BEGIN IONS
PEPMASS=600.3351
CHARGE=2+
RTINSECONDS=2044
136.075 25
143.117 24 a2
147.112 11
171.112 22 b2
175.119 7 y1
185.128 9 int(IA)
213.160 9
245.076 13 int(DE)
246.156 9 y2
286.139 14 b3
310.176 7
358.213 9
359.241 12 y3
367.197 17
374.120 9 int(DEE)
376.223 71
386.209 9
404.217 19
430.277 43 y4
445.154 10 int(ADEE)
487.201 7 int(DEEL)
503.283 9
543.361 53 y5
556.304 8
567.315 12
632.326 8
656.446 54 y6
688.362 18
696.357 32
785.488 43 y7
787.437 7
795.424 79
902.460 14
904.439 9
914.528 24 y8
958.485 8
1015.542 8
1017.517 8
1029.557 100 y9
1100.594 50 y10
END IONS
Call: VADEELIALAR (confidence 0.99)
Mods: none; Intensity explained: 56%; Bond coverage: 10 of 10; Source protein: Proteasome subunit beta (prcB, A0A0D8FX72); Residues: 246-256; Observed mass: 1198.656 Da; Order not shown by the fragments: none

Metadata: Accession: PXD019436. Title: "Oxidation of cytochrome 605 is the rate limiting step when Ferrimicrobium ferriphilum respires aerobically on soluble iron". The sample material stems from Ferrimicrobium acidiphilum DSM 19497. Sample details: strain: DSM 19497; material: cells. Digestion enzyme: trypsin. The instrument in this experiment was Orbitrap Fusion; ions were fragmented by HCD.